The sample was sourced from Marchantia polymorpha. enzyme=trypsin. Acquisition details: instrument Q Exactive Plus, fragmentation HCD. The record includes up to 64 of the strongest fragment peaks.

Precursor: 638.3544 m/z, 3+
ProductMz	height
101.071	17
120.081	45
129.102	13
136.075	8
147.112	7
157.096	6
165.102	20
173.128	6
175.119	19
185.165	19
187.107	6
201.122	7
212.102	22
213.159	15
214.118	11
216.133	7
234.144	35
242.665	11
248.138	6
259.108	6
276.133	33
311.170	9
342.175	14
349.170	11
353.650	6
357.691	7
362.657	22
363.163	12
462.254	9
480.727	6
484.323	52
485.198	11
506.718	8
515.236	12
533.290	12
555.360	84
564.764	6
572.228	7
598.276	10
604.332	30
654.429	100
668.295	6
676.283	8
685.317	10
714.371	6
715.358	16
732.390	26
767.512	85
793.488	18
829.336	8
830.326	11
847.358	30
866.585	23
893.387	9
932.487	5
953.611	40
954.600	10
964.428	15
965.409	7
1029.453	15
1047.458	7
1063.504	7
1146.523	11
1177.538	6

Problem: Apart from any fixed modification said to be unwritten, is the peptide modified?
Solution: Negative.

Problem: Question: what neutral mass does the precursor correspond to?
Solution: Taking the proton mass 1.00728 off the m/z and then multiplying by 3 gives 1912.041 Da.

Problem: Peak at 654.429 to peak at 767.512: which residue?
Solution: The residue matching the gap of 113.083 is leucine or isoleucine (L/I), residue mass 113.084.

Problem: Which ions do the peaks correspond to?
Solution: 654.429 (y6), 767.512 (y7), 555.360 (y5), 484.323 (y4), 120.081 (immonium F), 953.611 (y9), 276.133 (b2), 847.358 (b8), 866.585 (y8), 185.165 (internal VI-CO), 175.119 (y1), 101.071 (immonium Q), 1029.453 (b10-H2O), 213.159 (internal VI), 363.163 (b3), 242.665 (y4^2), 830.326 (b8-NH3), 485.198 (internal PSEGN), 1146.523 (b11), 829.336 (b8-H2O), 676.283 (b6), 1047.458 (b10), 201.122 (internal IS), 173.128 (internal IS-CO), 187.107 (internal SV), 259.108 (b2-NH3), 248.138 (a2)

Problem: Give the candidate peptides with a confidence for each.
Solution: FQSPSEGNISVIVAPVLR
P(correct): 0.99
Other possibilities: none close